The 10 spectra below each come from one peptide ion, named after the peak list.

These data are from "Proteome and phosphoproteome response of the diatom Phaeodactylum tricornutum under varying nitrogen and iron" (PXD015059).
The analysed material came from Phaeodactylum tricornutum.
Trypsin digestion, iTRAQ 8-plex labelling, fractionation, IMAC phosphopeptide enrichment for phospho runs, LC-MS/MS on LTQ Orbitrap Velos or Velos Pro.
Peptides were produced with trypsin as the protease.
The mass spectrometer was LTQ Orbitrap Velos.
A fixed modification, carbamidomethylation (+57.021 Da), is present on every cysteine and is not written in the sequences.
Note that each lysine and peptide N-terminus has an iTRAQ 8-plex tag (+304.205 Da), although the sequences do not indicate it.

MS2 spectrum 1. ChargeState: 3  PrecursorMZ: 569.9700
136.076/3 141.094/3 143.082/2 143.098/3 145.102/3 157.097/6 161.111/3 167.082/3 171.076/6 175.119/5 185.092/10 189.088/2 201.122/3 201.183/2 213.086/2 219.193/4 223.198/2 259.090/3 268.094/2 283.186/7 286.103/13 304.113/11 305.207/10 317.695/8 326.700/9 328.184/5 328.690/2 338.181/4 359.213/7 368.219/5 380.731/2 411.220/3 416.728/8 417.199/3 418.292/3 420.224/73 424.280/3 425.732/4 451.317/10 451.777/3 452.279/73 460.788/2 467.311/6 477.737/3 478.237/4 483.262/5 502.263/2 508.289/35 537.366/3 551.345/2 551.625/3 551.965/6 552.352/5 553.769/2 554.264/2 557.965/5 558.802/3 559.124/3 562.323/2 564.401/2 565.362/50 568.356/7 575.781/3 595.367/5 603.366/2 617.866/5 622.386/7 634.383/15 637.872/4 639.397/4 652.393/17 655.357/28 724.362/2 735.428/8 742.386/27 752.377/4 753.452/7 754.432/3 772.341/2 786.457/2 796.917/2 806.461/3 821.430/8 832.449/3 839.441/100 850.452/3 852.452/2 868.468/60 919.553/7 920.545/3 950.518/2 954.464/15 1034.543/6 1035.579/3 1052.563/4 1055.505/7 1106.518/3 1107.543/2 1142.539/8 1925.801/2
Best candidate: FISTDPSFGLYR at M+1, probability 0.99
Identified fragments:
| m/z | ion |
|---|---|
| 175.119 | y1 |
| 338.181 | y2 |
| 508.289 | y4 |
| 655.357 | y5 |
| 328.184 | y5 2+ |
| 742.386 | y6 |
| 839.441 | y7 |
| 420.224 | y7 2+ |
| 954.464 | y8 |
| 477.737 | y8 2+ |
| 1055.505 | y9 |
| 1142.539 | y10 |
| 452.279 | b1 |
| 565.362 | b2 |
| 652.393 | b3 |
| 753.452 | b4 |
| 868.468 | b5 |
| 1052.563 | b7 |
| 821.430 | y7-H2O |
| 411.220 | y7-H2O 2+ |
| 634.383 | b3-H2O |
| 735.428 | b4-H2O |
| 850.452 | b5-H2O |
| 1034.543 | b7-H2O |
| 424.280 | a1 |
| 537.366 | a2 |
| 157.097 | PS-CO internal |
| 167.082 | PS-H2O internal |
| 171.076 | ST-H2O internal |
| 185.092 | PS internal |
| 189.088 | ST internal |
| 201.122 | IS internal |
| 213.086 | DP internal |
| 286.103 | STD-H2O internal |
| 304.113 | STD internal |
| 417.199 | ISTD internal |
| 502.263 | PSFGL internal |
| 136.076 | imm. Y |
| 478.237 | y8 2+ isotope |

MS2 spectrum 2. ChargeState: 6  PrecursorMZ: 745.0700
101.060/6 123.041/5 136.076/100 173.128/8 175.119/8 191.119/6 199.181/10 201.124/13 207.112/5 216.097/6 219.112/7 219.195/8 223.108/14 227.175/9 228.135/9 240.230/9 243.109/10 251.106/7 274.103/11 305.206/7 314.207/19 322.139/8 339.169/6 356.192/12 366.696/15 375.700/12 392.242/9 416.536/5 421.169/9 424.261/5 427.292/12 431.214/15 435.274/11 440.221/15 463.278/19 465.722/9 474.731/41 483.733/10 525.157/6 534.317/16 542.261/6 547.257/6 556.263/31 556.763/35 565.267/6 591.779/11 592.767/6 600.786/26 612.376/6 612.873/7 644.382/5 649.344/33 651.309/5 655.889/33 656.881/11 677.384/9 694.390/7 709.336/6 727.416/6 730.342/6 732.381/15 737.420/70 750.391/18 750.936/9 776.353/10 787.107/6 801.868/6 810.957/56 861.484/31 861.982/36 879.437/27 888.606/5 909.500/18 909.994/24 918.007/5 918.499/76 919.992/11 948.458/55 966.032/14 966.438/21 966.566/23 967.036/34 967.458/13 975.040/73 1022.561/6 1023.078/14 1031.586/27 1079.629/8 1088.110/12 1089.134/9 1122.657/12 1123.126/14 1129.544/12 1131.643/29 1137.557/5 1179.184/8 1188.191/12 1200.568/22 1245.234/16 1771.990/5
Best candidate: SAADTESYAFSADINQLLSLIINTFYSNKEIFLR at M+2, probability 0.85; else SAADTESYAFSADIN[+0.9840]QLLSLIINTFYSNKEIFLR at M+1, probability 0.10
A deamidated peptide is hard to tell from a heavier isotope of the unmodified one.
Identified fragments under the best match:
| m/z | ion |
|---|---|
| 175.119 | y1 |
| 435.274 | y3 |
| 612.376 | y7 2+ |
| 655.889 | y8 2+ |
| 737.420 | y9 2+ |
| 810.957 | y10 2+ |
| 861.484 | y11 2+ |
| 918.499 | y12 2+ |
| 975.040 | y13 2+ |
| 1031.586 | y14 2+ |
| 1088.110 | y15 2+ |
| 1131.643 | y16 2+ |
| 1188.191 | y17 2+ |
| 392.242 | b1 |
| 463.278 | b2 |
| 534.317 | b3 |
| 649.344 | b4 |
| 750.391 | b5 |
| 879.437 | b6 |
| 1129.544 | b8 |
| 1200.568 | b9 |
| 909.500 | y12-H2O 2+ |
| 909.994 | y12-NH3 2+ |
| 966.032 | y13-H2O 2+ |
| 1023.078 | y14-NH3 2+ |
| 1079.629 | y15-NH3 2+ |
| 1122.657 | y16-H2O 2+ |
| 1123.126 | y16-NH3 2+ |
| 1179.184 | y17-H2O 2+ |
| 732.381 | b5-H2O |
| 948.458 | b7-H2O |
| 173.128 | LS-CO internal |
| 191.119 | AF-CO internal |
| 199.181 | LL-CO internal |
| 201.124 | LS internal |
| 216.097 | NT internal |
| 219.112 | AF internal |
| 227.175 | LL internal |
| 228.135 | IN internal |
| 243.109 | NQ internal |
| 274.103 | SAD internal |
| 314.207 | LLS internal |
| 322.139 | SYA internal |
| 356.192 | INQ internal |
| 421.169 | FSAD internal |
| 427.292 | LLSL internal |
| 136.076 | imm. Y |
| 612.873 | y7 2+ isotope |
| 861.982 | y11 2+ isotope |

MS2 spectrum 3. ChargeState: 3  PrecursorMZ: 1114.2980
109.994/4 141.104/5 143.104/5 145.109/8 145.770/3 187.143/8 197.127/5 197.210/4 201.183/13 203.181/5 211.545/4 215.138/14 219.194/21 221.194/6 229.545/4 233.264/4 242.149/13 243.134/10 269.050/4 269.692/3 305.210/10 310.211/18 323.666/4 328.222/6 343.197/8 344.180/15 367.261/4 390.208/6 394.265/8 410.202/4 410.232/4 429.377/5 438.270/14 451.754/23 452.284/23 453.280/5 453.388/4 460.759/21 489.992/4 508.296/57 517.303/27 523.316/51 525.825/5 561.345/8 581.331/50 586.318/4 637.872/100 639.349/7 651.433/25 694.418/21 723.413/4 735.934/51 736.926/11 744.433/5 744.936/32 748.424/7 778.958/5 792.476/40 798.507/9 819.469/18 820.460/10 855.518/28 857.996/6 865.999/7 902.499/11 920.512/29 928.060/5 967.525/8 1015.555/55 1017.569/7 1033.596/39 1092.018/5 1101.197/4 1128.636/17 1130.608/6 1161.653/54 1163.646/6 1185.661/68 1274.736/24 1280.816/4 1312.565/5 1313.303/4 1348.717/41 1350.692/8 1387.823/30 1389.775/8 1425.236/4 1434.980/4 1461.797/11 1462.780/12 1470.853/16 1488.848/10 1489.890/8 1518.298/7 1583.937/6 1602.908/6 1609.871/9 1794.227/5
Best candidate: FAPQATLQLLTIEFLYGICGFKSI at M+2, probability 0.99
Identified fragments:
| m/z | ion |
|---|---|
| 651.433 | y3 |
| 798.507 | y4 |
| 855.518 | y5 |
| 1015.555 | y6 |
| 1128.636 | y7 |
| 1185.661 | y8 |
| 1348.717 | y9 |
| 1461.797 | y10 |
| 452.284 | b1 |
| 523.316 | b2 |
| 748.424 | b4 |
| 819.469 | b5 |
| 920.512 | b6 |
| 1033.596 | b7 |
| 1161.653 | b8 |
| 1274.736 | b9 |
| 1387.823 | b10 |
| 1488.848 | b11 |
| 967.525 | y14-H2O 2+ |
| 902.499 | b6-H2O |
| 1470.853 | b11-H2O |
| 1583.937 | b12-H2O |
| 187.143 | TL-CO internal |
| 197.127 | TL-H2O internal |
| 215.138 | TL internal |
| 242.149 | LQ internal |
| 243.134 | IE internal |
| 310.211 | LLT-H2O internal |
| 328.222 | LLT internal |
| 343.197 | TLQ internal |
| 344.180 | TIE internal |
| 639.349 | PQATLQ internal |
| 305.210 | cleaved tag |

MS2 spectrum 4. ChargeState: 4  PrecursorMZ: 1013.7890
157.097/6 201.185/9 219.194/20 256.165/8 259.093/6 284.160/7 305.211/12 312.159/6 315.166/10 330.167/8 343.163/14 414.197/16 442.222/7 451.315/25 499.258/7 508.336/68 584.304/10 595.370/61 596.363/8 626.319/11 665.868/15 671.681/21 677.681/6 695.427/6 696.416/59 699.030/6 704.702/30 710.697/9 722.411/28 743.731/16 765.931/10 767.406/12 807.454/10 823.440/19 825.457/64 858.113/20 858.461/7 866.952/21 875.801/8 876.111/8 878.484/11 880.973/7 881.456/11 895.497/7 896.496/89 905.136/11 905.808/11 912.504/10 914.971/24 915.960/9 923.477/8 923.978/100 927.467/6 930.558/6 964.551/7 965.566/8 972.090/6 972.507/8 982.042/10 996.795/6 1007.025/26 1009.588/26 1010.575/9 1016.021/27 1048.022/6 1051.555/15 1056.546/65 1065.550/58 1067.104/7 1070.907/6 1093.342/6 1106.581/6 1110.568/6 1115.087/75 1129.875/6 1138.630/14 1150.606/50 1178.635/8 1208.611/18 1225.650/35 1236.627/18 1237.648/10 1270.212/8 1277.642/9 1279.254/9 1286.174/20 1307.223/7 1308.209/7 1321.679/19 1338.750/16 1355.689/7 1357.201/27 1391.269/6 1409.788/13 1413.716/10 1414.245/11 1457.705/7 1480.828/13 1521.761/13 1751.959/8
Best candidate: GFLETLHDLISDSNPSVVAN[+0.9840]GVAALSEIAETSGK at M+1, probability 0.90
Identified fragments:
| m/z | ion |
|---|---|
| 451.315 | y1 |
| 508.336 | y2 |
| 595.370 | y3 |
| 696.416 | y4 |
| 825.457 | y5 |
| 896.496 | y6 |
| 1009.588 | y7 |
| 1138.630 | y8 |
| 1225.650 | y9 |
| 1338.750 | y10 |
| 1409.788 | y11 |
| 1480.828 | y12 |
| 1751.959 | y15 |
| 965.566 | b6 |
| 665.868 | b9 2+ |
| 722.411 | b10 2+ |
| 765.931 | b11 2+ |
| 823.440 | b12 2+ |
| 866.952 | b13 2+ |
| 923.978 | b14 2+ |
| 972.507 | b15 2+ |
| 1016.021 | b16 2+ |
| 1065.550 | b17 2+ |
| 1115.087 | b18 2+ |
| 1150.606 | b19 2+ |
| 1236.627 | b21 2+ |
| 1286.174 | b22 2+ |
| 1321.679 | b23 2+ |
| 1357.201 | b24 2+ |
| 1521.761 | b27 2+ |
| 807.454 | y5-H2O |
| 878.484 | y6-H2O |
| 1208.611 | y9-NH3 |
| 914.971 | b14-H2O 2+ |
| 1007.025 | b16-H2O 2+ |
| 1056.546 | b17-H2O 2+ |
| 1106.581 | b18-NH3 2+ |
| 1277.642 | b22-NH3 2+ |
| 157.097 | GV internal |
| 256.165 | AAL internal |
| 284.160 | PSV internal |
| 330.167 | LSE internal |
| 343.163 | VAN[+0.9840]G internal |
| 305.211 | cleaved tag |

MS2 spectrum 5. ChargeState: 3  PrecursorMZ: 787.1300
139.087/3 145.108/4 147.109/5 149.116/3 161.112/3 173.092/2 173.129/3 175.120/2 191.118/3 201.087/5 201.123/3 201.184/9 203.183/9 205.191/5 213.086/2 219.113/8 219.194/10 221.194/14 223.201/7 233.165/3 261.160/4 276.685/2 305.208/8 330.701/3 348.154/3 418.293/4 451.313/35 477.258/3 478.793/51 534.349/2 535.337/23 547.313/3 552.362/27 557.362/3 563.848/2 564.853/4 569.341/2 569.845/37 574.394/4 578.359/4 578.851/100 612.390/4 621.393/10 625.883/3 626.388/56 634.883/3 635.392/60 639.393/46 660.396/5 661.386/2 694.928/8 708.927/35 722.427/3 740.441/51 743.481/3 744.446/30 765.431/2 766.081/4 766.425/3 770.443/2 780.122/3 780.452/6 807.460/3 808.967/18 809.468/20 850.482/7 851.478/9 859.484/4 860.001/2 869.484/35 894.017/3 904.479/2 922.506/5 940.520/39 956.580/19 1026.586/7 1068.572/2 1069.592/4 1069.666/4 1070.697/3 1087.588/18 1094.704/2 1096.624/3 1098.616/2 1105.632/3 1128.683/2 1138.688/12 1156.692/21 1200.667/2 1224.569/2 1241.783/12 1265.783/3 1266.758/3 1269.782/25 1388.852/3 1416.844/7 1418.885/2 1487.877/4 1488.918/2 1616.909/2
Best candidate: LRPAVDISLFAETSTK at M+3, probability 0.99
Identified fragments:
| m/z | ion |
|---|---|
| 451.313 | y1 |
| 552.362 | y2 |
| 276.685 | y2 2+ |
| 639.393 | y3 |
| 740.441 | y4 |
| 869.484 | y5 |
| 940.520 | y6 |
| 1087.588 | y7 |
| 1200.667 | y8 |
| 418.293 | b1 |
| 574.394 | b2 |
| 956.580 | b6 |
| 478.793 | b6 2+ |
| 1069.666 | b7 |
| 535.337 | b7 2+ |
| 1156.692 | b8 |
| 578.851 | b8 2+ |
| 1269.782 | b9 |
| 635.392 | b9 2+ |
| 1416.844 | b10 |
| 708.927 | b10 2+ |
| 1487.877 | b11 |
| 744.446 | b11 2+ |
| 1616.909 | b12 |
| 808.967 | b12 2+ |
| 859.484 | b13 2+ |
| 534.349 | y2-H2O |
| 621.393 | y3-H2O |
| 722.427 | y4-H2O |
| 851.478 | y5-H2O |
| 922.506 | y6-H2O |
| 1069.592 | y7-H2O |
| 557.362 | b2-NH3 |
| 1138.688 | b8-H2O |
| 569.845 | b8-H2O 2+ |
| 626.388 | b9-H2O 2+ |
| 850.482 | b13-H2O 2+ |
| 1241.783 | a9 |
| 1388.852 | a10 |
| 780.122 | parent-H2O 3+ |
| 780.452 | parent-NH3 3+ |
| 173.092 | AE-CO internal |
| 173.129 | IS-CO internal |
| 191.118 | FA-CO internal |
| 201.087 | AE internal |
| 201.123 | IS internal |
| 219.113 | FA internal |
| 233.165 | LF-CO internal |
| 261.160 | LF internal |
| 348.154 | FAE internal |
| 809.468 | b12 2+ isotope |

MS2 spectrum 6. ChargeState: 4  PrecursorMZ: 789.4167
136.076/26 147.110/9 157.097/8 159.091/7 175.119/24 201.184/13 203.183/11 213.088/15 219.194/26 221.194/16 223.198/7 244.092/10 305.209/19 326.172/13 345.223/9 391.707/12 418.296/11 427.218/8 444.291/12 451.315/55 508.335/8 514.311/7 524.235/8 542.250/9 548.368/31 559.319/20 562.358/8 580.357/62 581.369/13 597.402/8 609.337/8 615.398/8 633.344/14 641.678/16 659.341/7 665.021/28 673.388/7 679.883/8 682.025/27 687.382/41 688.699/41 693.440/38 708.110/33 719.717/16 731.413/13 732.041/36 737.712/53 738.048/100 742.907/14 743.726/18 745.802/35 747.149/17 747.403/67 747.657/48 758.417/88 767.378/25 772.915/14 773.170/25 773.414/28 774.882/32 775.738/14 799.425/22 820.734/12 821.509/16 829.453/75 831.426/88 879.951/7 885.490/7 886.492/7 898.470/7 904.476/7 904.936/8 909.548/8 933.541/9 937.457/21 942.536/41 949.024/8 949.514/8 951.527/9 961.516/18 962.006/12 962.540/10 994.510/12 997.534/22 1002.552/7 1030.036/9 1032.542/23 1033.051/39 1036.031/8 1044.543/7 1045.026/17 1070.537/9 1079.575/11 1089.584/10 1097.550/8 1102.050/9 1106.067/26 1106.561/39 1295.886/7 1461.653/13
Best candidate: M[+15.9949]RLTQGCFSFLPDLTDQQIEK at M+3, probability 0.95
Identified fragments:
| m/z | ion |
|---|---|
| 451.315 | y1 |
| 580.357 | y2 |
| 693.440 | y3 |
| 821.509 | y4 |
| 774.882 | b10 2+ |
| 831.426 | b11 2+ |
| 879.951 | b12 2+ |
| 937.457 | b13 2+ |
| 1044.543 | b15 2+ |
| 1102.050 | b16 2+ |
| 562.358 | y2-H2O |
| 1036.031 | b15-NH3 2+ |

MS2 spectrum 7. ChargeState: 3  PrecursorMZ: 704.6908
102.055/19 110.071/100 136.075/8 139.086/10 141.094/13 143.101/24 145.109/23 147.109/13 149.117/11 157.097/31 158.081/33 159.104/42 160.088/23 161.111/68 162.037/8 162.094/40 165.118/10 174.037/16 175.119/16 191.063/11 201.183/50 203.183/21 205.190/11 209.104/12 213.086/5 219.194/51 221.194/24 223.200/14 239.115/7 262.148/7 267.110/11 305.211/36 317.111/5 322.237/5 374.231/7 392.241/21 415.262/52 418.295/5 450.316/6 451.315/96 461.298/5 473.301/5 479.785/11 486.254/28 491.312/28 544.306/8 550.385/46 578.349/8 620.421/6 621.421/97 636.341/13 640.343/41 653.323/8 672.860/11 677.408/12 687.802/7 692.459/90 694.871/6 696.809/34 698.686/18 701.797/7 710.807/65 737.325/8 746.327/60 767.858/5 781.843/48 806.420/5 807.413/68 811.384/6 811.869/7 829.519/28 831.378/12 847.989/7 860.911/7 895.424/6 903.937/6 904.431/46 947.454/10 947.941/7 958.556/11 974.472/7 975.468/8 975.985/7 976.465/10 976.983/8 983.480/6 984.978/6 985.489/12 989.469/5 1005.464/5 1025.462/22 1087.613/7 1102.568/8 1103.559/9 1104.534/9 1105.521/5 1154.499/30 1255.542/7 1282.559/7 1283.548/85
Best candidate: SVSNDW[+31.9898]EEHAAVK, probability 0.90
Identified fragments:
| m/z | ion |
|---|---|
| 451.315 | y1 |
| 550.385 | y2 |
| 621.421 | y3 |
| 692.459 | y4 |
| 829.519 | y5 |
| 415.262 | y5 2+ |
| 958.556 | y6 |
| 479.785 | y6 2+ |
| 1087.613 | y7 |
| 544.306 | y7 2+ |
| 811.384 | y11 2+ |
| 860.911 | y12 2+ |
| 392.241 | b1 |
| 491.312 | b2 |
| 578.349 | b3 |
| 807.413 | b5 |
| 1283.548 | b8 |
| 710.807 | b9 2+ |
| 746.327 | b10 2+ |
| 781.843 | b11 2+ |
| 831.378 | b12 2+ |
| 473.301 | b2-H2O |
| 737.325 | b10-H2O 2+ |
| 698.686 | parent-H2O 3+ |
| 209.104 | HA internal |
| 239.115 | EH-CO internal |
| 267.110 | EH internal |
| 102.055 | imm. E |
| 110.071 | imm. H |
| 305.211 | cleaved tag |

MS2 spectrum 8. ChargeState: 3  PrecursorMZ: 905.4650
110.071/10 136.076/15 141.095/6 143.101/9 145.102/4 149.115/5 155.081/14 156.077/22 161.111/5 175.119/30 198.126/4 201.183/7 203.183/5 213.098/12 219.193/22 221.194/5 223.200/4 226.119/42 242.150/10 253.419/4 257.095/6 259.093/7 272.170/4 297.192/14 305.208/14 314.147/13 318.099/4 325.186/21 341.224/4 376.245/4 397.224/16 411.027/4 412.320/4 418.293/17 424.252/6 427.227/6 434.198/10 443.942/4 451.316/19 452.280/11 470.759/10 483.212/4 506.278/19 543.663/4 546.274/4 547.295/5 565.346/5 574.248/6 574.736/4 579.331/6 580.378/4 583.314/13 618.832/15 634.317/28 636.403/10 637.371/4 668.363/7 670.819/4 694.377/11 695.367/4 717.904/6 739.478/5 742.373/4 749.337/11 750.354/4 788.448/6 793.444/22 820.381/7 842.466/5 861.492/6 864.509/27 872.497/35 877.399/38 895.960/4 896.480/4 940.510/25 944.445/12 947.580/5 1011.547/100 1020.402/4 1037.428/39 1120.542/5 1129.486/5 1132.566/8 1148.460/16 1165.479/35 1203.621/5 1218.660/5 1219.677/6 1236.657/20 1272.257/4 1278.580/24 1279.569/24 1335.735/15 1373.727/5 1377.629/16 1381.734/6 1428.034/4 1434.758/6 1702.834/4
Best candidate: IM[+15.9949]EVFAPGAVVLQCGADSLSGDR at M+2, probability 0.99
Identified fragments:
| m/z | ion |
|---|---|
| 175.119 | y1 |
| 434.198 | y4 |
| 634.317 | y6 |
| 749.337 | y7 |
| 820.381 | y8 |
| 877.399 | y9 |
| 1037.428 | y10 |
| 1165.479 | y11 |
| 1278.580 | y12 |
| 1377.629 | y13 |
| 418.293 | b1 |
| 694.377 | b3 |
| 793.444 | b4 |
| 940.510 | b5 |
| 1011.547 | b6 |
| 1236.657 | b9 |
| 1335.735 | b10 |
| 1020.402 | y10-NH3 |
| 1148.460 | y11-NH3 |
| 574.248 | y11-H2O 2+ |
| 574.736 | y11-NH3 2+ |
| 1218.660 | b9-H2O |
| 155.081 | PG internal |
| 226.119 | APG internal |
| 242.150 | LQ internal |
| 325.186 | PGAV internal |
| 424.252 | PGAVV internal |

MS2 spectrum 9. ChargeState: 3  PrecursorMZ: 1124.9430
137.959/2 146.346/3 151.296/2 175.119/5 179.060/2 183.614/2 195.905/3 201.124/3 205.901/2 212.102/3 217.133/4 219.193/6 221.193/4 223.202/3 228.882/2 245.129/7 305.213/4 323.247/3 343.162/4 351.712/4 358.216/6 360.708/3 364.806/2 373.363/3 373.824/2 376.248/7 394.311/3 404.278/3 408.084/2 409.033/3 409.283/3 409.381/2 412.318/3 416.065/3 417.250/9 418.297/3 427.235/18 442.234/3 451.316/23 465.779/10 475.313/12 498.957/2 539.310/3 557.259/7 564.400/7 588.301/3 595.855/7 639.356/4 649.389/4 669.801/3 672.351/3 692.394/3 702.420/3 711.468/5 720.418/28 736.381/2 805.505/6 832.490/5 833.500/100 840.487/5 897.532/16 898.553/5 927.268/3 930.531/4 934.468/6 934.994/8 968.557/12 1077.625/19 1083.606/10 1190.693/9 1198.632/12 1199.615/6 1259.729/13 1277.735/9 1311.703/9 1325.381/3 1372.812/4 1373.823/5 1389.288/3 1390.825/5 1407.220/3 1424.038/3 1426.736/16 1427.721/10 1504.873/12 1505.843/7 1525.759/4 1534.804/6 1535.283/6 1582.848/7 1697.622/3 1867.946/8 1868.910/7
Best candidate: AVSSALPFLSINPTSGVDLDN[+0.9840]AGEFLK at M+1, probability 0.90
Identified fragments:
| m/z | ion |
|---|---|
| 451.316 | y1 |
| 564.400 | y2 |
| 711.468 | y3 |
| 897.532 | y5 |
| 968.557 | y6 |
| 1083.606 | y7 |
| 1198.632 | y8 |
| 1311.703 | y9 |
| 1426.736 | y10 |
| 1582.848 | y12 |
| 1867.946 | y15 |
| 934.468 | y15 2+ |
| 376.248 | b1 |
| 475.313 | b2 |
| 649.389 | b4 |
| 720.418 | b5 |
| 833.500 | b6 |
| 1077.625 | b8 |
| 1190.693 | b9 |
| 1277.735 | b10 |
| 1390.825 | b11 |
| 1504.873 | b12 |
| 702.420 | b5-H2O |
| 1259.729 | b10-H2O |
| 1372.812 | b11-H2O |
| 805.505 | a6 |
| 201.124 | LS internal |
| 212.102 | NP internal |
| 217.133 | PF-CO internal |
| 245.129 | PF internal |
| 343.162 | PTSG internal |
| 305.213 | cleaved tag |
| 1373.823 | b11-H2O isotope |

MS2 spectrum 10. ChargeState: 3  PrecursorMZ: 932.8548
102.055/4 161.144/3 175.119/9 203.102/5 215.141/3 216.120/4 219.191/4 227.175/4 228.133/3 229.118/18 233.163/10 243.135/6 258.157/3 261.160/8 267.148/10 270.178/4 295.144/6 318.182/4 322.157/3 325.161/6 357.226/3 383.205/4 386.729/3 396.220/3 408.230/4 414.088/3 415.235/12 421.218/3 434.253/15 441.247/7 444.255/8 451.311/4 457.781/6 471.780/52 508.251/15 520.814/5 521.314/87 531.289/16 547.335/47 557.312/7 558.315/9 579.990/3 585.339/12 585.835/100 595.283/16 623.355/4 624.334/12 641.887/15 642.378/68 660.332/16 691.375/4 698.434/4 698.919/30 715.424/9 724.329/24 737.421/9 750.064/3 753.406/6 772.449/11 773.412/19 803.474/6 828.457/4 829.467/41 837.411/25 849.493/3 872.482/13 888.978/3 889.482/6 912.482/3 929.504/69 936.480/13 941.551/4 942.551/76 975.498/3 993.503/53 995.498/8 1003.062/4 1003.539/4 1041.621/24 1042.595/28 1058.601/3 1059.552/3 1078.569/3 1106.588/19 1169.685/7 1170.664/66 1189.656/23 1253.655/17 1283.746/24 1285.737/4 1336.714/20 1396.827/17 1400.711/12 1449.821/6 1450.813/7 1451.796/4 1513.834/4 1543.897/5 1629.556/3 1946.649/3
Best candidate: EIPAGGLVQ[+0.9840]LLFFIGVLESSVM[+15.9949]R, probability 0.99
Identified fragments:
| m/z | ion |
|---|---|
| 175.119 | y1 |
| 322.157 | y2 |
| 421.218 | y3 |
| 508.251 | y4 |
| 595.283 | y5 |
| 724.329 | y6 |
| 837.411 | y7 |
| 936.480 | y8 |
| 993.503 | y9 |
| 1106.588 | y10 |
| 1253.655 | y11 |
| 1400.711 | y12 |
| 434.253 | b1 |
| 547.335 | b2 |
| 715.424 | b4 |
| 772.449 | b5 |
| 829.467 | b6 |
| 942.551 | b7 |
| 1041.621 | b8 |
| 1170.664 | b9 |
| 1283.746 | b10 |
| 1396.827 | b11 |
| 1543.897 | b12 |
| 258.157 | y2-CH4SO |
| 357.226 | y3-CH4SO |
| 444.255 | y4-CH4SO |
| 531.289 | y5-CH4SO |
| 660.332 | y6-CH4SO |
| 773.412 | y7-CH4SO |
| 872.482 | y8-CH4SO |
| 929.504 | y9-CH4SO |
| 975.498 | y9-H2O |
| 1189.656 | y11-CH4SO |
| 1336.714 | y12-CH4SO |
| 228.133 | GGL internal |
| 270.178 | GLV internal |
| 318.182 | FIG internal |
| 396.220 | PAGGL internal |
| 408.230 | LFF internal |
| 521.314 | LLFF internal |
| 102.055 | imm. E |